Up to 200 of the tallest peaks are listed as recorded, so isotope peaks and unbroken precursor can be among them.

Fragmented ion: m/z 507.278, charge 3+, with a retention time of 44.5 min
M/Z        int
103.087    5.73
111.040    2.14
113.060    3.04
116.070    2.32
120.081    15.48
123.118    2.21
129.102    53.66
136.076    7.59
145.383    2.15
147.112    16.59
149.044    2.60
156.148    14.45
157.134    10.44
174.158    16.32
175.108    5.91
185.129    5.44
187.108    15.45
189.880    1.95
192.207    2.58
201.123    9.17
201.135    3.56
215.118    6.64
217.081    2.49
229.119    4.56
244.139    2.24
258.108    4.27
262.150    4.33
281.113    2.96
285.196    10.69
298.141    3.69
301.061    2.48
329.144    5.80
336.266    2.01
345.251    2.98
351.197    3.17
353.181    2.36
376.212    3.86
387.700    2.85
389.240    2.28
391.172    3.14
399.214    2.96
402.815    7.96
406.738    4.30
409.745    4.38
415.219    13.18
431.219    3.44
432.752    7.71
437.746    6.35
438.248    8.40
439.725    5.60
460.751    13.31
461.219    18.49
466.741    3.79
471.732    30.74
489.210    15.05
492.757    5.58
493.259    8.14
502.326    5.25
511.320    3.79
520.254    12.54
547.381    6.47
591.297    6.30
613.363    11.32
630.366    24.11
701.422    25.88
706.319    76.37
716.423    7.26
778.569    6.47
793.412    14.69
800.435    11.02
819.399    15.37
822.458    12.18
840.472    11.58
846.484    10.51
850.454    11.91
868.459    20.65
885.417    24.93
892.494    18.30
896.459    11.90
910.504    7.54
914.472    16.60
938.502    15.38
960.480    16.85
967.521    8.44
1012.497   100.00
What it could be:
1. SRFEADLAQEILK, probability 90%
PTMs: none
Chemical formula: C67H110N18O22
Matched intensity: 26%
Bond coverage: 7 of 12
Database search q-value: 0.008
Observed mass: 1518.812 Da
Order taken from the database: S1-R2, F3-E4, A8-Q9, E10-L12
Marked peaks:
mz,ion
120.081,immonium F
129.102,y1-H2O+
147.112,y1+
244.139,b2+
502.326,y4+
520.254,b4+
591.297,b5+
613.363,y5-NH3+
701.422,y6+
706.319,b6+
819.399,b7+

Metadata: Digestion enzyme: trypsin.